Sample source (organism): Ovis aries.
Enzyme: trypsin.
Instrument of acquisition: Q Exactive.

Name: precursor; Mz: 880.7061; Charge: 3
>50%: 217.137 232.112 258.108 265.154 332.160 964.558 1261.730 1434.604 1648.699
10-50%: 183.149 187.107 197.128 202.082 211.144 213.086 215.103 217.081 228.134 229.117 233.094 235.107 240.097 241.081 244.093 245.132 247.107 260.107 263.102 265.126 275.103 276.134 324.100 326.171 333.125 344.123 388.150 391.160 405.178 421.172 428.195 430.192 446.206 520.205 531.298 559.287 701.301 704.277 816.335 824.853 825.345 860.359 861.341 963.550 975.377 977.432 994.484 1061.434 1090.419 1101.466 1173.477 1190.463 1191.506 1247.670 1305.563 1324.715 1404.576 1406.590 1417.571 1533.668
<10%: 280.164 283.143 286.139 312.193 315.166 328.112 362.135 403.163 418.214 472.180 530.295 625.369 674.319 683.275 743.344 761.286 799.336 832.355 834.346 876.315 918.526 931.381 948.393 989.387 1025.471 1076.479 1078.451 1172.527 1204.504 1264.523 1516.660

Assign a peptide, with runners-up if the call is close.
LMSNLDC(+57.02)NKDNEVDFQEYC(+57.02)VF
Reliability: 0.99

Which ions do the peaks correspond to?
a2 = 217.137 | b2 = 245.132 | y2 = 265.154 | SNL internal = 315.166 | b3 = 332.160 | MSN internal = 333.125 | DFQ internal = 391.160 | QEY-H2O internal = 403.163 | FQE internal = 405.178 | a4 = 418.214 | QEY internal = 421.172 | b4-H2O = 428.195 | SNLD internal = 430.192 | b4 = 446.206 | DFQE internal = 520.205 | a5 = 531.298 | b5 = 559.287 | b6 = 674.319 | y19 3+ = 799.336 | b7-H2O = 816.335 | b14 2+ = 824.853 | b7 = 834.346 | b8-NH3 = 931.381 | b8 = 948.393 | y7-NH3 = 975.377 | b9 = 1076.479 | y8-NH3 = 1090.419 | b10 = 1191.506 | b11 = 1305.563 | b12-NH3 = 1417.571 | b12 = 1434.604 | b13-NH3 = 1516.660 | b13 = 1533.668 | b14 = 1648.699